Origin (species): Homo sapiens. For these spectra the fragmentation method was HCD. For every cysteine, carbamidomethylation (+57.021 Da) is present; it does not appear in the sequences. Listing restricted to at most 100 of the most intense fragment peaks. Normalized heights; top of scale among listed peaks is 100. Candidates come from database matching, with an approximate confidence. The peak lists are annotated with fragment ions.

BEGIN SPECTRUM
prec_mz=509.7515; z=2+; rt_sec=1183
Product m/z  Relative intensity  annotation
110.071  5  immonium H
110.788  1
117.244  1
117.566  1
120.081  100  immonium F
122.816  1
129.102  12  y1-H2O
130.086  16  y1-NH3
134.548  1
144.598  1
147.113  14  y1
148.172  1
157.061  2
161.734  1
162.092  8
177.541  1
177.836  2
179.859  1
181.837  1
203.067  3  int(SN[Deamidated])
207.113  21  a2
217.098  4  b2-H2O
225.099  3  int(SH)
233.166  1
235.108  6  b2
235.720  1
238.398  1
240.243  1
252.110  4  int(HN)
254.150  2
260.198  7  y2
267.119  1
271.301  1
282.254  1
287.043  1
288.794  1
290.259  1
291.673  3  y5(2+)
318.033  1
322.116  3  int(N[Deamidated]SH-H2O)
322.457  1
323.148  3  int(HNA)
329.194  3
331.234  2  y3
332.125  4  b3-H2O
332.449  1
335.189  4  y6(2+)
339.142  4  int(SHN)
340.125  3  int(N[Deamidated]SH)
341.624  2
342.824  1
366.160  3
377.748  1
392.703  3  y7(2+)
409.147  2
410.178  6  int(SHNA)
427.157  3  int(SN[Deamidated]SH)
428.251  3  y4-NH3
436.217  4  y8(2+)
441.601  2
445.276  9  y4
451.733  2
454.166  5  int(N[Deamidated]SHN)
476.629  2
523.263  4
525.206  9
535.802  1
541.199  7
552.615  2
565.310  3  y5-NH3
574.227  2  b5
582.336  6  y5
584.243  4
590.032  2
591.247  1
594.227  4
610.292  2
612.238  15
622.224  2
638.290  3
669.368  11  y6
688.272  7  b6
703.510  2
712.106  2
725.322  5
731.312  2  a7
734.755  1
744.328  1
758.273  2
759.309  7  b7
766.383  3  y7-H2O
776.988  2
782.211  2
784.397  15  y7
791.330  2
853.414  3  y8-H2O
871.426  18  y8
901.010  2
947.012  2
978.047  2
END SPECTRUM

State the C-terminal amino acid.
K, that is, lysine.

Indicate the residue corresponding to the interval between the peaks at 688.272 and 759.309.
A gap of 71.037 fits alanine (A), residue mass 71.037.

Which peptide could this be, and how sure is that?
{"FSN[Deamidated]SHNALK": 0.99}

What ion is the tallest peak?
The ion immonium F accounts for m/z 120.081: the immonium ion of phenylalanine.